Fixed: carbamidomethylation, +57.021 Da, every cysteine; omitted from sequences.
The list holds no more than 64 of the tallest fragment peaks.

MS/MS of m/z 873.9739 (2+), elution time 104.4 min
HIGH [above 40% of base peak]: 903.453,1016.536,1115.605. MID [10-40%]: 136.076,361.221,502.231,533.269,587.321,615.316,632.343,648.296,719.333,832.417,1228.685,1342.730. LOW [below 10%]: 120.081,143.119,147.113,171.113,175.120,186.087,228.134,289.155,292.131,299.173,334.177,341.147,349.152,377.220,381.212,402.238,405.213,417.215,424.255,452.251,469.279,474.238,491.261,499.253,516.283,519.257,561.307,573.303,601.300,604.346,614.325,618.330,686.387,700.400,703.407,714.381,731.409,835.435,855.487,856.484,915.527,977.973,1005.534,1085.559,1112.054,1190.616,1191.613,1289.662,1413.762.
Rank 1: LGYANLVLAIADGDSVR (99%)
Chemical formula: C77H127N21O25 | Calculated mass: 1745.9312 Da | Explained intensity: 81% | Backbone bonds with an ion: 13 of 16 | Organism: Pisum sativum | Precursor neutral mass: 1745.933 Da | Order not shown by the fragments: L1-G2, G13-D14, S15-V16
Labelled peaks: y1 (175.120), y3 (361.221), y5 (533.269), y6 (648.296), y7 (719.333), y8 (832.417), y9 (903.453), y10 (1016.536), y11 (1115.605), y12 (1228.685), y13 (1342.730), y14 (1413.762), b2 (171.113), b3 (334.177), b4 (405.213), b5 (519.257), b6 (632.343), b7 (731.409), b9 (915.527), b5-NH3 (502.231), b6-H2O (614.325), b6-NH3 (615.316), b7-NH3 (714.381), a2 (143.119), a4 (377.220), a5 (491.261), a6 (604.346), int(AN) (186.087), int(NL) (228.134), int(GYA) (292.131), int(ANL) (299.173), int(YAN) (349.152), imm(Y) (136.076)

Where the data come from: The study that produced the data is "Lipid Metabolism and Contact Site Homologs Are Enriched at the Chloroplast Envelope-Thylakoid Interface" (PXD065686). organism=Lathyrus oleraceus. Sample details: material: chloroplast membrane fraction; extract: sucrose gradient membrane fraction, in-gel tryptic digest. Peptides were generated by digestion with trypsin. Recorded on Orbitrap Eclipse.